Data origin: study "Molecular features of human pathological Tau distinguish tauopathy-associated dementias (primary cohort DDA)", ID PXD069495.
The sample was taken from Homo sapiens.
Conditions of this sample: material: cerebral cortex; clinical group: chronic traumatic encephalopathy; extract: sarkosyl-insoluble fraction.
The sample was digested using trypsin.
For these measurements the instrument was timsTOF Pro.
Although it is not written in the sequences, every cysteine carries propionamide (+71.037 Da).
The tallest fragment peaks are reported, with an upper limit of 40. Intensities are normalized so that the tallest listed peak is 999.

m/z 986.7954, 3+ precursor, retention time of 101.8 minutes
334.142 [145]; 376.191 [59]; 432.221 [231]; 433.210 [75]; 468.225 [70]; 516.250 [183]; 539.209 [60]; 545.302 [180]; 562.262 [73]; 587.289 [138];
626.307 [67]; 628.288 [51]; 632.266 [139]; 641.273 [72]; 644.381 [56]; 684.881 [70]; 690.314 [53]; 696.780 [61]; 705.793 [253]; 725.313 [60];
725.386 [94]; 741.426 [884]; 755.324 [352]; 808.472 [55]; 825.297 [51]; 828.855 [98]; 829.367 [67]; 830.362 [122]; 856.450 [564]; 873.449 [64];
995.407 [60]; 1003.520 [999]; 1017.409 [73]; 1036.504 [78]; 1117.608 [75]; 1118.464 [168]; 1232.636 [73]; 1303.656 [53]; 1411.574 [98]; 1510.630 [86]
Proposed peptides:
1. [Formyl]-TVGMVAGDEETYEVFADLFDPVIQER	long shot
Observed mass: 2957.364 Da
Annotated peaks:
y8	1003.52
y6	741.43
y7	856.45
y3	432.22
b5	516.25
y4	545.30
b11	1118.46
FAD internal	334.14
b6	587.29
y12^2+	725.39
VFAD internal	433.21
b10	1017.41
b7-18	626.31
y5	644.38